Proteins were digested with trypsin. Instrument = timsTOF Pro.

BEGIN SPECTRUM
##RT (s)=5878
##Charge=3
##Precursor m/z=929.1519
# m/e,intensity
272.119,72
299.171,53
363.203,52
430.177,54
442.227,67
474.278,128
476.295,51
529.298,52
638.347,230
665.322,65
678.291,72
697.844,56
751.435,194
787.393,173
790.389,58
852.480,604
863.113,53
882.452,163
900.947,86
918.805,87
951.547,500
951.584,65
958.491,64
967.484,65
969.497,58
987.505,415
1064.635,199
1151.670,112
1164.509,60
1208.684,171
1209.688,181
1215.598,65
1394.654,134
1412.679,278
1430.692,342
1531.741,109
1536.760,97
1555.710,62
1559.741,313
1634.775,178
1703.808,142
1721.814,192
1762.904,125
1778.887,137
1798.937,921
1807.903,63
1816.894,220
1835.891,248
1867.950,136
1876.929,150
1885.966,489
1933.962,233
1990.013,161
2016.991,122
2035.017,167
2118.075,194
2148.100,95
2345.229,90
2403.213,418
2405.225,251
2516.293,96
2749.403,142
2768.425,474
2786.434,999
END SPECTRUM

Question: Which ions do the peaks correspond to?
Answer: [(430.177, "int(SPMN)"), (442.227, "b8-17(2+)"), (638.347, "y6"), (665.322, "b12(2+)"), (751.435, "y7"), (787.393, "b7"), (852.480, "y8"), (951.547, "y9"), (958.491, "b18-18(2+)"), (967.484, "b18(2+)"), (969.497, "b9-18"), (987.505, "b9"), (1064.635, "y10"), (1151.670, "y11"), (1208.684, "y12"), (1209.688, "y12 iso1"), (1215.598, "b11"), (1412.679, "b13-18"), (1430.692, "b13"), (1559.741, "b14-18"), (1634.775, "b15"), (1703.808, "b16-18"), (1721.814, "b16"), (1798.937, "y17"), (1816.894, "b17-18"), (1867.950, "y18-18"), (1885.966, "y18"), (1933.962, "b18"), (2016.991, "b19-18"), (2035.017, "b19"), (2148.100, "b20")]

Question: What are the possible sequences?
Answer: QKDSNTLLSPMNTFGSLVTLYLGASK (prob. 99%)

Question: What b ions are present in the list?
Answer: b7, b9, b11, b12, b13, b15, b16, b18, b19 and b20.